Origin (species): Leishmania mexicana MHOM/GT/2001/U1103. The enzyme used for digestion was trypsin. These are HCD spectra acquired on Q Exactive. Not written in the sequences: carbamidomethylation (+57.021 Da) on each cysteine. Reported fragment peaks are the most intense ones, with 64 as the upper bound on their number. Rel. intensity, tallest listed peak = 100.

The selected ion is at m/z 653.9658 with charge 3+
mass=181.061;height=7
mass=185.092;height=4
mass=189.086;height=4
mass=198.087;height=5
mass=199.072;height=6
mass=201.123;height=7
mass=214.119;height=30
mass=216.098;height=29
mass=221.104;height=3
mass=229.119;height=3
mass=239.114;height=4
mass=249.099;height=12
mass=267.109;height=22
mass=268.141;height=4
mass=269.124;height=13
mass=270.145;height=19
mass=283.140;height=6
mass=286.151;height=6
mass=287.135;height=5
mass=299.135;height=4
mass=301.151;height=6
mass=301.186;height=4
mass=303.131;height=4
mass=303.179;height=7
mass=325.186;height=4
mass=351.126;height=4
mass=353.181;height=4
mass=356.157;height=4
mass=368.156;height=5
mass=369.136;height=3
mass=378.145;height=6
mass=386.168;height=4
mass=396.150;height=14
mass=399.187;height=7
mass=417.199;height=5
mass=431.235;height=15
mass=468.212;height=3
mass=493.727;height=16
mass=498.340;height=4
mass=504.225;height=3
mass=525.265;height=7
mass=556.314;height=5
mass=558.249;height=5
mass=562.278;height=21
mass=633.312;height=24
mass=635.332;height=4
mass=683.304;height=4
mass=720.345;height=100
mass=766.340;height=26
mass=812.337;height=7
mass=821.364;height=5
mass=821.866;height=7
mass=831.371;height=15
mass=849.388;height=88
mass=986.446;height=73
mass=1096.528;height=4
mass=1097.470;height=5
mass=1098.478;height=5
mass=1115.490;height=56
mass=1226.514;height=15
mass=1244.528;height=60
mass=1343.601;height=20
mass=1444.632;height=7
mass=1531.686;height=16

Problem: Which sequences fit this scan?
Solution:
#1 AAASQSTVEEHESAMQQR (0.99)

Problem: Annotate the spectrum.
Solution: 303.179 y2 +QR, 431.235 y3 +Q, 562.278 y4 +M, 633.312 y5 +A, 720.345 y6 +S, 849.388 y7 +E, 986.446 y8 +H, 493.727 y8^2, 1115.490 y9 +E, 558.249 y9^2, 1244.528 y10 +E, 1343.601 y11 +V, 1444.632 y12 +T, 1531.686 y13 +S, 766.340 y13^2, 214.119 b3 +AAA, 301.151 b4 +S, 286.151 y2-17, 831.371 y7-18, 1097.470 y9-18, 1226.514 y10-18, 821.364 y14-18^2, 821.866 y14-17^2, 283.140 b4-18, 189.086 int. ST, 198.087 int. SQ-18, 201.123 int. TV, 216.098 int. SQ, 229.119 int. VE, 239.114 int. EH-28, 249.099 int. EH-18, 267.109 int. EH, 269.124 int. ASQ-18, 287.135 int. ASQ, 303.131 int. SQS, 396.150 int. EEH, 417.199 int. STVE, 1098.478 y9-18 isotope

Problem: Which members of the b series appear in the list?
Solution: b3 and b4.

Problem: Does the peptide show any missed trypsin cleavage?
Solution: The peptide contains none.

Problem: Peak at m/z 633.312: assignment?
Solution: The ion observed at m/z 633.312 is y5. It represents the last 5 residues (AMQQR), charge 1+.

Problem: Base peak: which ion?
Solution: Identity of m/z 720.345: y6 - the last 6 residues (SAMQQR), charge 1+.